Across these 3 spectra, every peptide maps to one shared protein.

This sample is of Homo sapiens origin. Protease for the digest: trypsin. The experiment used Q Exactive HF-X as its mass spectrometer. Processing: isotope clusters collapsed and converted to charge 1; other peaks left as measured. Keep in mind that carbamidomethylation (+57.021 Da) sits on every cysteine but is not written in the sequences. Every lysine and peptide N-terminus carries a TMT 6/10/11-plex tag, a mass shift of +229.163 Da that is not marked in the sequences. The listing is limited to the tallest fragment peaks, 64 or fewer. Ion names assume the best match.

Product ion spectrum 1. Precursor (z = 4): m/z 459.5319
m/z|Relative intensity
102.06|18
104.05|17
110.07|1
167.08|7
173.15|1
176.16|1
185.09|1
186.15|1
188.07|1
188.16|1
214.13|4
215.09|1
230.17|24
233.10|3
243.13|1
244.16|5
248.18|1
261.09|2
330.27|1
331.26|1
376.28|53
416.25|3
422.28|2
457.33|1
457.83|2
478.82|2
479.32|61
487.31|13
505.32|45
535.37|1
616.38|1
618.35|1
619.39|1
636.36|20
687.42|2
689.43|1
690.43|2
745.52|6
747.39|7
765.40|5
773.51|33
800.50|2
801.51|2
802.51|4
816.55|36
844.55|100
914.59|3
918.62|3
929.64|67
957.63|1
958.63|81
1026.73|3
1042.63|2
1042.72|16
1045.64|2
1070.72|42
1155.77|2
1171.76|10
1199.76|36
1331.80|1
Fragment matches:
y1 +K: 376.28
y2 +E: 505.32
y3 +M: 636.36
y4 +E: 765.40
b1 +W: 416.25
b2 +K: 773.51
b3 +A: 844.55
b4 +L: 957.63
b4^2: 479.32
b5 +I: 1070.72
b6 +E: 1199.76
y2-H2O: 487.31
y2-H2O^2: 244.16
y3-H2O: 618.35
y4-H2O: 747.39
a2: 745.52
a3: 816.55
a4: 929.64
a5: 1042.72
a6: 1171.76
int. EM-CO: 233.10
int. IE: 243.13
int. EM: 261.09
imm. E: 102.06
imm. M: 104.05
cleaved tag: 230.17
Putative IDs:
  WKALIEMEK [0.99]

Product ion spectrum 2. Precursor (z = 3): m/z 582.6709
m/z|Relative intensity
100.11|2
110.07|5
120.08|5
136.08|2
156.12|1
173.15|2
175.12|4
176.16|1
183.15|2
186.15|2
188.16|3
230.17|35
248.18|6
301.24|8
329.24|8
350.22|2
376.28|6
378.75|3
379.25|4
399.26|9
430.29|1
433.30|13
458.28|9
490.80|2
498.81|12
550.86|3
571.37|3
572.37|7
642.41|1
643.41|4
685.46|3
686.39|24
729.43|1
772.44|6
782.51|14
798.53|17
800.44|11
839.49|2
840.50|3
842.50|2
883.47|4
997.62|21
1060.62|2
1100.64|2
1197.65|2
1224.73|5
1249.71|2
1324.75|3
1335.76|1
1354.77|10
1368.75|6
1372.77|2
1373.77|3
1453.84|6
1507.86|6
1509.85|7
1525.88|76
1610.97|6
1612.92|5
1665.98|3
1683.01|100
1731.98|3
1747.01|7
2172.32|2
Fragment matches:
y1 +K: 376.28
y2 +G: 433.30
y7: 1060.62
b1 +V: 329.24
b2 +E: 458.28
b3 +L: 571.37
b4 +D: 686.39
b5 +N: 800.44
y3-NH3: 572.37
y4-NH3: 685.46
y5-NH3: 782.51
y9-CH4SO: 1224.73
b6-CH4SO: 883.47
b9-CH4SO: 1249.71
a1: 301.24
a2: 430.29
a5: 772.44
cleaved tag: 230.17
Putative IDs:
  VELDNM(+15.99)PLRGK [0.99]

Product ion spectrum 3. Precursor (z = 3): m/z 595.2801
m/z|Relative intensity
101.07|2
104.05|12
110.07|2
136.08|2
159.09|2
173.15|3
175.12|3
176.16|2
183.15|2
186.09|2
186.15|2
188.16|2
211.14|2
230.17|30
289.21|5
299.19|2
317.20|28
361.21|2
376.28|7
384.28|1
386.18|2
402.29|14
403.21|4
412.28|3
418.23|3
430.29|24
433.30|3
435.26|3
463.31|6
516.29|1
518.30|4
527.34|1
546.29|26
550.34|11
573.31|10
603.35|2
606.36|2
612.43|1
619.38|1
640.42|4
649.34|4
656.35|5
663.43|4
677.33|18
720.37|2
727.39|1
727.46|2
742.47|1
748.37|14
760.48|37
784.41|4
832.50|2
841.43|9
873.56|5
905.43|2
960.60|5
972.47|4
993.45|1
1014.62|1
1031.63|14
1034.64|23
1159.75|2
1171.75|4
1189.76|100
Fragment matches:
y1 +R: 175.12
y3 +NN: 403.21
y4 +I: 516.29
y5 +G: 573.31
y9: 905.43
b1 +M: 361.21
b2 +G: 418.23
b3 +Q: 546.29
b4 +M: 677.33
b5 +A: 748.37
b8 +MGG: 993.45
y3-NH3: 386.18
y6-CH4SO: 656.35
y7-CH4SO: 727.39
y8-CH4SO: 784.41
y9-CH4SO: 841.43
y10-CH4SO: 972.47
a3: 518.30
a4: 649.34
a5: 720.37
int. GGA: 186.09
imm. Q: 101.07
imm. M: 104.05
cleaved tag: 230.17
Putative IDs:
  MGQMAMGGAM(+15.99)GINNR [0.98]

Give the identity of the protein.
Non-POU domain-containing octamer-binding protein (NONO, Q15233).

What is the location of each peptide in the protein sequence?
VELDNMPLRGK (127-137), WKALIEMEK (271-279), MGQMAMGGAMGINNR (384-398).

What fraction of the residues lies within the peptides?
The sequence coverage is 35 of 471 residues, equal to 7%.